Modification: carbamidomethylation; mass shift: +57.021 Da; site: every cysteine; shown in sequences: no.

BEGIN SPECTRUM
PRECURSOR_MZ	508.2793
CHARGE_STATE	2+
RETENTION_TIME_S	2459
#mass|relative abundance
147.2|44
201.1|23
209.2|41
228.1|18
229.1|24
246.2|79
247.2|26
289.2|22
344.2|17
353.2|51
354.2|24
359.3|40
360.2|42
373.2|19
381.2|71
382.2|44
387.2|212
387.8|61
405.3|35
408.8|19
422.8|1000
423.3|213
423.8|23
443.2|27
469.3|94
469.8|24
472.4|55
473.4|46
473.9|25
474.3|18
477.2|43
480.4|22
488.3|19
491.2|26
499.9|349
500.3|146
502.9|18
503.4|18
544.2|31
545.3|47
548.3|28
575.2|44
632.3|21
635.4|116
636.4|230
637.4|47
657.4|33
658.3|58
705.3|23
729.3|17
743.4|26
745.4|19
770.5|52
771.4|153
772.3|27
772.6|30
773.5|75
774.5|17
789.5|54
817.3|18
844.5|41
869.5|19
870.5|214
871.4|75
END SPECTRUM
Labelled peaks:
147.2 y(1)
229.1 y(2)-NH3
246.2 y(2)
353.2 a(4)
359.3 y(3)
381.2 b(4)
387.2 y(6) 2+
422.8 y(7) 2+
472.4 y(4)
544.2 b(5)
635.4 y(5)
657.4 b(6)
770.5 b(7)
869.5 b(8)
Leading candidate: GDAHYLIVK
Confidence in the match: 0.99
Mods: none; Formula: C47H74N12O13; Explained intensity: 40%; Backbone bonds with an ion: 7 of 8; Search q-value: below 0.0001; Precursor neutral mass: 1014.544 Da

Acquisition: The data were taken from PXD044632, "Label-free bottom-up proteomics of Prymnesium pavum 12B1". Sample source (organism): Prymnesium parvum. Lyophilized cells lysed in urea/SDS buffer, sonicated, reduced (DTT), alkylated (IAA), trypsin digested; nanoLC C18 (150 mm) 183-min gradient, Orbitrap Fusion positive mode, data-dependent HCD with ion-trap MS2. Sample details: strain: 12B1; material: lyophilized cell pellet; extract: tryptic peptides (urea/SDS lysate). Enzyme used for proteolysis: trypsin. The peptide ions were fragmented by CID; the mass spectrometer was Orbitrap Fusion. Fragment tolerance: 0.5 m/z.